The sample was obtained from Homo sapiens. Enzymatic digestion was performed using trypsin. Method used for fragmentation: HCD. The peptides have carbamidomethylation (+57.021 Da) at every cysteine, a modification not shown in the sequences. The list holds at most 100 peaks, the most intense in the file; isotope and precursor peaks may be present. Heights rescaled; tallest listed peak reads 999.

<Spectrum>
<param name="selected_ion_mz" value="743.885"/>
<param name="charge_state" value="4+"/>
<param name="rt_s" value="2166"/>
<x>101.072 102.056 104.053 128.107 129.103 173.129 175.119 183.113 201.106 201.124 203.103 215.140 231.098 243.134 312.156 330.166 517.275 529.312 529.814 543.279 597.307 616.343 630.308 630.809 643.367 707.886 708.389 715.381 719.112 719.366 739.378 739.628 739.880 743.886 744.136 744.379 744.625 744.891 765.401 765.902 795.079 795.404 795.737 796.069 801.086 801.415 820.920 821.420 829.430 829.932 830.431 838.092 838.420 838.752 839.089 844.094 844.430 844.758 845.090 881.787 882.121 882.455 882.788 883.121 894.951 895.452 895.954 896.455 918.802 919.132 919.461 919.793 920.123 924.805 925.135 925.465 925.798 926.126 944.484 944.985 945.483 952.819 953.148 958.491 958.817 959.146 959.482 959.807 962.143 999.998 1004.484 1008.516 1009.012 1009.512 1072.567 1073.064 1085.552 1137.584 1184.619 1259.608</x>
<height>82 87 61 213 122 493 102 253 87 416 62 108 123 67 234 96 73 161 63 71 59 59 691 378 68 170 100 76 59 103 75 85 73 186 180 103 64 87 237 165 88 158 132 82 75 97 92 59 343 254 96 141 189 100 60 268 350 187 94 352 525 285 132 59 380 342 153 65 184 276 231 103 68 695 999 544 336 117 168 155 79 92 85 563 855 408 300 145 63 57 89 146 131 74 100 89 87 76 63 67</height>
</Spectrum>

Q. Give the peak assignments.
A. 175.119 = y1, 529.312 = y8++, 643.367 = y10++, 707.886 = y11++, 765.401 = y12++, 829.430 = y13++, 894.951 = y14++, 944.484 = y15++, 1008.516 = y16++, 1072.567 = y17++, 715.381 = y17+++, 801.086 = y19+++, 844.094 = y20+++, 881.787 = y21+++, 924.805 = y22+++, 958.491 = y23+++, 719.112 = y23++++, 201.124 = b2, 330.166 = b3, 1085.552 = b9, 543.279 = b9++, 1184.619 = b10, 820.920 = y13-NH3++, 999.998 = y16-NH3++, 183.113 = b2-H2O, 312.156 = b3-H2O, 173.129 = a2, 739.378 = precursor-H2O++++, 739.628 = precursor-NH3++++, 743.886 = precursor++++, 203.103 = internal TE-CO, 215.140 = internal EL-CO, 231.098 = internal TE, 243.134 = internal EL, 101.072 = Q immonium, 102.056 = E immonium, 104.053 = M immonium, 529.814 = y8++ 13C, 708.389 = y11++ 13C, 719.366 = y23++++ 13C, 739.880 = precursor-NH3++++ 13C, 744.136 = precursor++++ 13C, 765.902 = y12++ 13C, 801.415 = y19+++ 13C, 821.420 = y13-NH3++ 13C, 829.932 = y13++ 13C, 830.431 = y13++ 13C2, 844.430 = y20+++ 13C, 844.758 = y20+++ 13C2, 845.090 = y20+++ 13C3, 882.121 = y21+++ 13C, 882.455 = y21+++ 13C2, 882.788 = y21+++ 13C3, 895.452 = y14++ 13C, 895.954 = y14++ 13C2, 896.455 = y14++ 13C3, 925.135 = y22+++ 13C, 925.465 = y22+++ 13C2, 925.798 = y22+++ 13C3, 944.985 = y15++ 13C, 945.483 = y15++ 13C2, 958.817 = y23+++ 13C, 959.146 = y23+++ 13C2, 959.482 = y23+++ 13C3, 1009.012 = y16++ 13C, 1009.512 = y16++ 13C2, 1073.064 = y17++ 13C

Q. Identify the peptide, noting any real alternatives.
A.
1) VTELEQEKQVMQDELDRKEEQVLR (99%)